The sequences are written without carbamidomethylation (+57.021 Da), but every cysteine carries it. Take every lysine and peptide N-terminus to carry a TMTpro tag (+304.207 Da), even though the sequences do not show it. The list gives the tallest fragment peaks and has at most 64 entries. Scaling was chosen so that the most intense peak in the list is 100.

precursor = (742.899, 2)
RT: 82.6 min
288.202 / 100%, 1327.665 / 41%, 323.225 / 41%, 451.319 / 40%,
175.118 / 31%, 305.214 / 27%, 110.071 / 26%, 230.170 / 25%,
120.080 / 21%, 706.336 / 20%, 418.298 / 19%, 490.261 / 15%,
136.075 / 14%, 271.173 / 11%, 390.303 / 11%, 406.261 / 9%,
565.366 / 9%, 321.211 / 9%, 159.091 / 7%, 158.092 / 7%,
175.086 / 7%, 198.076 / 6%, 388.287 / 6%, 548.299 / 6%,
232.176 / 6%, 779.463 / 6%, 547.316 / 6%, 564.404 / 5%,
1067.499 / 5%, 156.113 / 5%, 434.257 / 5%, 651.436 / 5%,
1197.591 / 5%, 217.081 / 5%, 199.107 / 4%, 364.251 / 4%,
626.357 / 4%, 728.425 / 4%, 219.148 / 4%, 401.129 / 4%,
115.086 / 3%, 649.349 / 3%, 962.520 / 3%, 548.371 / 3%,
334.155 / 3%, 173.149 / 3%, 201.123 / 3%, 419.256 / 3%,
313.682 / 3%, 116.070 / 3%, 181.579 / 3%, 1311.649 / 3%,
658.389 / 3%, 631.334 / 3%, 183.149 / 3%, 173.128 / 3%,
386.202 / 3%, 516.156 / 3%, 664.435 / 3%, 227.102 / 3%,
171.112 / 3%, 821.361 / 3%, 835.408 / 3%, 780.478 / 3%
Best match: IFVDTDSDIR, 99%
Modifications: only the fixed ones | Chemical formula: C59[13C]7H106N14[15N]2O22 | Intensity explained: 46% | Protein's organism: Mus musculus | Order not shown by the fragments: T5-D6, S7-D8
What each peak is:
* 120.080 = Imm-F
* 158.092 = y(1)-NH3
* 175.118 = y(1)
* 217.081 = int(DT)
* 271.173 = y(2)-NH3
* 288.202 = y(2)
* 305.214 = intact tag
* 386.202 = y(3)-NH3
* 390.303 = a(1)
* 418.298 = b(1)
* 490.261 = y(4)
* 565.366 = b(2)
* 664.435 = b(3)
* 706.336 = y(6)
* 779.463 = b(4)
* 821.361 = y(7)
* 1067.499 = y(9)
* 1197.591 = b(8)

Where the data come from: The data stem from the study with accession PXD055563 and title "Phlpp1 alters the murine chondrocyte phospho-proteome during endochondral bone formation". The analysed material came from Mus musculus. Conditions of this sample: material: chondrocytes; extract: total protein (unenriched); fraction: 02. Protease for the digest: trypsin. Note that the instrument was Orbitrap Fusion Lumos.